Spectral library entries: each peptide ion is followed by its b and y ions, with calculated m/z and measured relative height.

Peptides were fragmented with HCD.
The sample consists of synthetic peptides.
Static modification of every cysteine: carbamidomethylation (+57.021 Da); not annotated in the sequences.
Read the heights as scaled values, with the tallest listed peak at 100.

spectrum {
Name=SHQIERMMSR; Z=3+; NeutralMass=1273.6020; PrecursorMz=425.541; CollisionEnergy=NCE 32
      idx       M/Z INTENSITY       ion
        1   175.119        21       y1+
        2   225.098        42       b2+
        3   262.151         5       y2+
        4   340.670         9      y5++
        5   353.157         6       b3+
        6   376.196         2      b6++
        7   393.191         7       y3+
        8   405.191         6      y6++
        9   461.733        31      y7++
       10   466.241         2       b4+
       11   524.232         9       y4+
       12   525.763       100      y8++
       13   594.292         6      y9++
       14   595.283         1       b5+
}

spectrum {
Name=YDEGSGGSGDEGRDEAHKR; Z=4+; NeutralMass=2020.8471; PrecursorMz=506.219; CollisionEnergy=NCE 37
      idx       M/Z INTENSITY       ion
        1   175.119        40       y1+
        2   220.640         7      y3++
        3   256.159         6      y4++
        4   279.098        42       b2+
        5   303.214         9       y2+
        6   320.680         3      y5++
        7   366.520         3     y9+++
        8   408.140         3       b3+
        9   440.273         8       y3+
       10   452.880        14    y12+++
       11   456.244         2      y7++
       12   465.162         2       b4+
       13   471.887         7    y13+++
       14   484.755        31      y8++
       15   490.894         4    y14+++
       16   511.310        11       y4+
       17   519.905         2    y15+++
       18   549.276        75      y9++
       19   606.789        21     y10++
       20   635.300        76     y11++
       21   640.353        11       y5+
       22   678.816        55     y12++
       23   707.327        62     y13++
       24   735.838       100     y14++
       25   755.379         6       y6+
       26   779.354        29     y15++
       27   807.864        56     y16++
}

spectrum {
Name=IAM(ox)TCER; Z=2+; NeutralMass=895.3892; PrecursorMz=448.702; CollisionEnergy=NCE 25
      idx       M/Z INTENSITY       ion
        1   175.119        23       y1+
        2   185.128        23       b2+
        3   392.160        20      y6++
        4   565.240        60       y4+
        5   712.275       100       y5+
        6   783.312        91       y6+
}

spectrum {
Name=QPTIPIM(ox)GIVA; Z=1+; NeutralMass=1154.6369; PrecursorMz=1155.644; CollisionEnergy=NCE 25
      idx       M/Z INTENSITY       ion
        1   440.250         4       b4+
        2   506.264         6       y5+
        3   650.387         5       b6+
        4   716.401       100       y7+
        5   797.423         4       b7+
        6   829.485         7       y8+
        7   967.528        10       b9+
        8  1027.586         2      y10+
        9  1066.597        11      b10+
}

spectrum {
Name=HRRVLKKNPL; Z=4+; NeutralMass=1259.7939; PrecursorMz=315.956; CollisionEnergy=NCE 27
      idx       M/Z INTENSITY       ion
        1   132.102        25       y1+
        2   229.155        40       y2+
        3   300.197       100      y5++
        4   306.875        40     b7+++
        5   344.889        60     b8+++
        6   377.240        40     b9+++
        7   395.762        30      b6++
        8   459.809        53      b7++
        9   516.831        99      b8++
       10   662.421        31       b5+
}